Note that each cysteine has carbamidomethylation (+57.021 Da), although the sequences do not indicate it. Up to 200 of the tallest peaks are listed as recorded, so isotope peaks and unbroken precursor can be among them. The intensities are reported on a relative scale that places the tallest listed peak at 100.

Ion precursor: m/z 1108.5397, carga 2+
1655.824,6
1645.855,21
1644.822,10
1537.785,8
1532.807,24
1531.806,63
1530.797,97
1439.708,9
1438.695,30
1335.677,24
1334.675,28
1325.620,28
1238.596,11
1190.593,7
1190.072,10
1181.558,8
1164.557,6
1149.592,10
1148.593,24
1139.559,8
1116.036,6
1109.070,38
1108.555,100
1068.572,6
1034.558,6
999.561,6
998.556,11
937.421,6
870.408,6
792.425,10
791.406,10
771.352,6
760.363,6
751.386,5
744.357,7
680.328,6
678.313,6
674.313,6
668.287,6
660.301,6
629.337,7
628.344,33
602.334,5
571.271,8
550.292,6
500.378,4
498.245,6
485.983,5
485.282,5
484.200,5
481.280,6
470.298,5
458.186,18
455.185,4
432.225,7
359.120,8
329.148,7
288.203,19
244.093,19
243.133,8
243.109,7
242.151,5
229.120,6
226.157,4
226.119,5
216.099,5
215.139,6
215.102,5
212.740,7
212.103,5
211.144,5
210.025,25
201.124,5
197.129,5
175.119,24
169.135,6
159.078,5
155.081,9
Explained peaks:
175.119 y1
215.102 b2
288.203 y2
329.148 b3
359.120 int(DNE)
458.186 b4
571.271 b5
668.287 b6-NH3
792.425 y6
1034.558 y8
1148.593 y9
1149.592 y9 isotope
1181.558 b10
1334.675 y10
1335.677 y10 isotope
1530.797 y12
1531.806 y12 isotope
1532.807 y12 2nd isotope
Leading candidate: VDNELNPVWNEILEFDLR at M+1 (prob. 0.55); VDNELN(+0.98)PVWNEILEFDLR (prob. 0.35)
The extra dalton could be deamidation or an isotope peak.
Protein: Myoferlin (MYOF, Q9NZM1) | Residues: 38-55 | Taxon: Homo sapiens | Neutral mass: 2215.065 Da (M+1 peak)

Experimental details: The sample analysed here came from Homo sapiens. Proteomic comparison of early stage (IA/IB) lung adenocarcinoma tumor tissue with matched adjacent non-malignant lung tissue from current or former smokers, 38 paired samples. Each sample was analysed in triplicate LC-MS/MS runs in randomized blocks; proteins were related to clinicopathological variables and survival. The sample: material: lung tissue; clinical group: lung adenocarcinoma tumor; method: nanoLC-MS/MS, Q Exactive Plus, data-dependent, label-free. Proteins were proteolysed with trypsin. MS2 fragmentation method: HCD.